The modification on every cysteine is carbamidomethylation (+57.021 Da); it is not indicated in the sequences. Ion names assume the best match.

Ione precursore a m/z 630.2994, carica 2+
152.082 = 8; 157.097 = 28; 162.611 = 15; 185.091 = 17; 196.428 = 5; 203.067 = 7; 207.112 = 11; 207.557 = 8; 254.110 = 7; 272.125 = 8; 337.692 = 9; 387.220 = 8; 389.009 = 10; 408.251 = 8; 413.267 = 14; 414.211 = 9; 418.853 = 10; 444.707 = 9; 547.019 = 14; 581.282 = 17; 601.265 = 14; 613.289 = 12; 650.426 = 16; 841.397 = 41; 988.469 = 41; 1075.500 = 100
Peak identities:
| m/z | ion |
|---|---|
| 613.29 | y5 |
| 841.40 | y7 +LD |
| 988.47 | y8 +F |
| 1075.50 | y9 +S |
| 185.09 | b2 +SP |
| 272.13 | b3 +S |
| 254.11 | b3-H2O |
| 157.10 | a2 |
Call: SPSFLDRYTSS (confidence 90%)
Calculated monoisotopic mass: 1258.5830 Da; Precursor error: +1.0 ppm; Explained intensity: 57%; Bonds covered: 4 of 10; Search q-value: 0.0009; Neutral mass: 1258.584 Da; Order not fixed by the main ion series: S1-P2, L5-D6, R7-S11

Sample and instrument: Sample from Carassius carassius. Proteolysis: trypsin. Measurements were performed with Q Exactive as the instrument.